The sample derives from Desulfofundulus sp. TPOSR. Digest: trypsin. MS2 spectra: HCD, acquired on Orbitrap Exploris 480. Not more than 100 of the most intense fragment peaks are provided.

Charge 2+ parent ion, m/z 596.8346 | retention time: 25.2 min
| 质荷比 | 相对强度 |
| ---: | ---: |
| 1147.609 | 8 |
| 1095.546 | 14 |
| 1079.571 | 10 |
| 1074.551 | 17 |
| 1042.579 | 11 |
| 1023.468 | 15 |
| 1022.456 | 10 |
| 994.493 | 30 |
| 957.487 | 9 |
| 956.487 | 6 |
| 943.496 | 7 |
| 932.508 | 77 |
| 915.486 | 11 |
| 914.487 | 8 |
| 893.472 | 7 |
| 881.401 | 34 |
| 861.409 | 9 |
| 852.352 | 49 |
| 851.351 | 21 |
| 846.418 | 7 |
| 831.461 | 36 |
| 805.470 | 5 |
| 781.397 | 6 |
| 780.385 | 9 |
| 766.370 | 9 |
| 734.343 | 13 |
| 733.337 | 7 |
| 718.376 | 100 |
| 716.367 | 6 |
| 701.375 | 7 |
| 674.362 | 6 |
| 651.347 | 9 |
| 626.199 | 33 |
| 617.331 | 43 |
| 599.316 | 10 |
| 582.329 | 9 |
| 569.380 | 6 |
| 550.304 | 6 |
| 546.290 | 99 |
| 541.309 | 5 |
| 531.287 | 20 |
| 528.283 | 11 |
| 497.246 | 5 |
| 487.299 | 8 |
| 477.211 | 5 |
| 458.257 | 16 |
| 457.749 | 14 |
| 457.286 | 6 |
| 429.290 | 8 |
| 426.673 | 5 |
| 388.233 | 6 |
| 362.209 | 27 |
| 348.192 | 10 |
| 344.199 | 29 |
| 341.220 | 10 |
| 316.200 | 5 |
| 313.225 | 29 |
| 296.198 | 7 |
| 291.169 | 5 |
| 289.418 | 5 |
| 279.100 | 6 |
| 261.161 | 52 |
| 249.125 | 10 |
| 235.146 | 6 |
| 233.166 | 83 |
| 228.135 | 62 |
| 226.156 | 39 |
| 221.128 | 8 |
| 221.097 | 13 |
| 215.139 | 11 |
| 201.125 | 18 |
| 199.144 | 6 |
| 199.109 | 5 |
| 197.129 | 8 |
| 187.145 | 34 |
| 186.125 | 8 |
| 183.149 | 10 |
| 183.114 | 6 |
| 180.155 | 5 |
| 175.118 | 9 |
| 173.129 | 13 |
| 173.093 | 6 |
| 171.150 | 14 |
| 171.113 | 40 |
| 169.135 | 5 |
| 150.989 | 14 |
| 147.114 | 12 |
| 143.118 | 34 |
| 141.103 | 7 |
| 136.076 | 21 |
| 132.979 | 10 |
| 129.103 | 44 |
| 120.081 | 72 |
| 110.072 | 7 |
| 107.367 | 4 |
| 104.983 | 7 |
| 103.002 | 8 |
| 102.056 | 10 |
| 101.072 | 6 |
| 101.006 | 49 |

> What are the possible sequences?
IFTITAPTGSGK - near certain, 99%

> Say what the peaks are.
y(1): 147.114
y(3): 291.169
y(4): 348.192
y(6): 546.290
y(7): 617.331
y(8): 718.376
y(9): 831.461
y(10): 932.508
y(11): 1079.571
b(2): 261.161
b(3): 362.209
y(1)-H2O: 129.103
y(2)-H2O: 186.125
y(6)-H2O: 528.283
y(7)-H2O: 599.316
y(10)-NH3: 915.486
y(10)-H2O++: 457.749
y(11)-H2O++: 531.287
b(3)-H2O: 344.199
b(4)-H2O: 457.286
a(2): 233.166
int. PT-CO: 171.113
int. TA: 173.093
int. TI-CO: 187.145
int. TI-H2O: 197.129
int. PT: 199.109
int. TI: 215.139
int. FT-CO: 221.128
int. FT: 249.125
Imm-F: 120.081

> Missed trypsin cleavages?
Zero.

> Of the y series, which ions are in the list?
y1, y3, y4, y6, y7, y8, y9, y10 and y11.